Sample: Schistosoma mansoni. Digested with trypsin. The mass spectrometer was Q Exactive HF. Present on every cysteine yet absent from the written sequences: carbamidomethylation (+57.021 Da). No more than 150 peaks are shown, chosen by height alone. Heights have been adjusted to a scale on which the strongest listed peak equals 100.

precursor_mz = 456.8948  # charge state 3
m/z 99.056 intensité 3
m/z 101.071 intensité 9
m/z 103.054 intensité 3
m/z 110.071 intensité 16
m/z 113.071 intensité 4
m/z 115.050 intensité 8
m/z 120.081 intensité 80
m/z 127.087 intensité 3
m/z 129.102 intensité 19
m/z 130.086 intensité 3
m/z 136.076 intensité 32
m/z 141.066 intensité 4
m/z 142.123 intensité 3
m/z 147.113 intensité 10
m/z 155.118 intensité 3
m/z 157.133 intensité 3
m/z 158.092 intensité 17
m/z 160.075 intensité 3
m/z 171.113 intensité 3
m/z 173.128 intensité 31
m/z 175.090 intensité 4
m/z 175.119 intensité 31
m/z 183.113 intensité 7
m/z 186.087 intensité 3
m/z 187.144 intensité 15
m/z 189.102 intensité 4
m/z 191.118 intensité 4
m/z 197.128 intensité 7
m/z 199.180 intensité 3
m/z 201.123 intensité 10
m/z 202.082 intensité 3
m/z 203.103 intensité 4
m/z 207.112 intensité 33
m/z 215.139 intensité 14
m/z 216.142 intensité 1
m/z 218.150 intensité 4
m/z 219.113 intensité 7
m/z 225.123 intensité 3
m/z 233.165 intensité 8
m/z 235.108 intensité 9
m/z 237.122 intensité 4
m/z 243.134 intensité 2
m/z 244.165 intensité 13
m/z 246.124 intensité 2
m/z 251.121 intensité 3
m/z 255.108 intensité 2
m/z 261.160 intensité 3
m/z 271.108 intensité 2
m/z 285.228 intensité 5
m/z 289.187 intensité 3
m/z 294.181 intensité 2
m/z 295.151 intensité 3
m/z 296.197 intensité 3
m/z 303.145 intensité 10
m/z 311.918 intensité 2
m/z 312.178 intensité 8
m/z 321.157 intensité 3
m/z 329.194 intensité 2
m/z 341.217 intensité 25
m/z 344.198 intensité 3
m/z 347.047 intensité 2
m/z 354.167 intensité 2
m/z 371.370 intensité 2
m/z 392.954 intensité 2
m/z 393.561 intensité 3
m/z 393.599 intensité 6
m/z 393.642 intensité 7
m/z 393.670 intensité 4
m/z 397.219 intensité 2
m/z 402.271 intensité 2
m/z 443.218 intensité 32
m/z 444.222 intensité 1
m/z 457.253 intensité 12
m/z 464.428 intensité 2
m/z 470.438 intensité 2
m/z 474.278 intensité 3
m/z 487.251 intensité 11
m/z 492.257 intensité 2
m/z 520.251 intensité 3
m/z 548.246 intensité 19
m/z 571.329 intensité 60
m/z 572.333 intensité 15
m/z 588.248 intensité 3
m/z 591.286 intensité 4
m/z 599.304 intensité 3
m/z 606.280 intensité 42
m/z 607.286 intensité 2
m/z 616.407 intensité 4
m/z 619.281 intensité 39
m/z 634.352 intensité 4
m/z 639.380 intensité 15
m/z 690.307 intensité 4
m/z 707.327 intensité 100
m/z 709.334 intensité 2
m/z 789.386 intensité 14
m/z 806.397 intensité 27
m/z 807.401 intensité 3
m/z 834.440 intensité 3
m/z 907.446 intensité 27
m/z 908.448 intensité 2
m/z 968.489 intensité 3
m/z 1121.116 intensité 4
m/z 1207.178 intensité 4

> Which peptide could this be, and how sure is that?
GGSFLTVTYMHR
Reliability: confident, 99%

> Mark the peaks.
175.119 -> y1; 312.178 -> y2; 443.218 -> y3; 606.280 -> y4; 707.327 -> y5; 354.167 -> y5^2; 806.397 -> y6; 907.446 -> y7; 115.050 -> b2; 202.082 -> b3; 158.092 -> y1-NH3; 295.151 -> y2-NH3; 690.307 -> y5-NH3; 173.128 -> int(TV-CO); 183.113 -> int(TV-H2O); 187.144 -> int(LT-CO); 197.128 -> int(LT-H2O); 201.123 -> int(TV); 207.112 -> int(SF-CO); 215.139 -> int(LT); 233.165 -> int(FL-CO); 235.108 -> int(SF); 261.160 -> int(FL); 110.071 -> immonium H; 120.081 -> immonium F; 136.076 -> immonium Y; 216.142 -> int(LT) 13C; 444.222 -> y3 13C; 607.286 -> y4 13C; 807.401 -> y6 13C; 908.448 -> y7 13C